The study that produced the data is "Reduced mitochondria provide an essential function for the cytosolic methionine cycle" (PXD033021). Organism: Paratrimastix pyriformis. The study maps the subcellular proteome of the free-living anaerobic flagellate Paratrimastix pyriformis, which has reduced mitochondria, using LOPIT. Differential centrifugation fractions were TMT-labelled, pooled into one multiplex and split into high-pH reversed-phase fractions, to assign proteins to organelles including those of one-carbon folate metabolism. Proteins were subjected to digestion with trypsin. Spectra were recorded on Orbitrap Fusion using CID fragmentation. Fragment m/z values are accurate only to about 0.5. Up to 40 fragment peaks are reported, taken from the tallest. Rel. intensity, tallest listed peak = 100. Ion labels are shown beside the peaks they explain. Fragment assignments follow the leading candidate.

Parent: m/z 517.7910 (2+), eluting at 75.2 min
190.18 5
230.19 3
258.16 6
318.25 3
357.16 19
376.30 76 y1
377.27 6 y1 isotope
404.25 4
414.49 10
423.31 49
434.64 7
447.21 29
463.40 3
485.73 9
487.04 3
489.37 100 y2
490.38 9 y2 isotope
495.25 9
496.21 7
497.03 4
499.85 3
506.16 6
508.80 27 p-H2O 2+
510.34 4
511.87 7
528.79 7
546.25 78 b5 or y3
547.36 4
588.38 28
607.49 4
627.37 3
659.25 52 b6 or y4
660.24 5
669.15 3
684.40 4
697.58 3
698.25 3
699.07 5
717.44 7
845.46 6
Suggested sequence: EDMIGIK[TMT6plex] (likely)
Precursor neutral mass: 1033.567 Da